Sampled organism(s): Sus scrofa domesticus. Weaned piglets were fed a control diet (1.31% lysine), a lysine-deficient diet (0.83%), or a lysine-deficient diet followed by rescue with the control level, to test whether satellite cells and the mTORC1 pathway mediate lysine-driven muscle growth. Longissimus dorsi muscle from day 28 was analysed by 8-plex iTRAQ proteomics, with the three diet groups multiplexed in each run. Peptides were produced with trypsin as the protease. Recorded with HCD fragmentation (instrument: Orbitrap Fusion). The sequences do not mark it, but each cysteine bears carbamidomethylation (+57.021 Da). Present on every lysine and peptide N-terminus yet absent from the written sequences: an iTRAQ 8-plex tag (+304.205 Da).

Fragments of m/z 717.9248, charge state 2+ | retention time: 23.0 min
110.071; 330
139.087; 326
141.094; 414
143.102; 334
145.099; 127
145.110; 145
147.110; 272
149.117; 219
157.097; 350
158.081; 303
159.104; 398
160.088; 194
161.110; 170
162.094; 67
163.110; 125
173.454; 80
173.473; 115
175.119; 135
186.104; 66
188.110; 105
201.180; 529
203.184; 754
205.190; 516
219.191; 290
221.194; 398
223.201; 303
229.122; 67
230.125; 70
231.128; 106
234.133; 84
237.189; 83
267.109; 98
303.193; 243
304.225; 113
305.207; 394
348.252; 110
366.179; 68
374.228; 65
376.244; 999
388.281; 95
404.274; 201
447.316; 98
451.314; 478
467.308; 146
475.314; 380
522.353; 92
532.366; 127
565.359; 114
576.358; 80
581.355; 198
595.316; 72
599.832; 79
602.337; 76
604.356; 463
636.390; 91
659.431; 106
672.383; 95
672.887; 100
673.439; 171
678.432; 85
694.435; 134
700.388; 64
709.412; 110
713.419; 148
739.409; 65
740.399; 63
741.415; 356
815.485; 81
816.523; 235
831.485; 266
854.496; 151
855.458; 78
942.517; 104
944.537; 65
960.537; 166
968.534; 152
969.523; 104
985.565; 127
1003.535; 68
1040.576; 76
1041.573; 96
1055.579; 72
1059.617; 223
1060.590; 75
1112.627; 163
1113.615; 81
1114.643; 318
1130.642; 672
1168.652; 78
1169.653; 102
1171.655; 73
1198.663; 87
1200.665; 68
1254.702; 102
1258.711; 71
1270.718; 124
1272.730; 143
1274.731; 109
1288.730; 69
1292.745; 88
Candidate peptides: unidentified
Precursor neutral mass: 1433.835 Da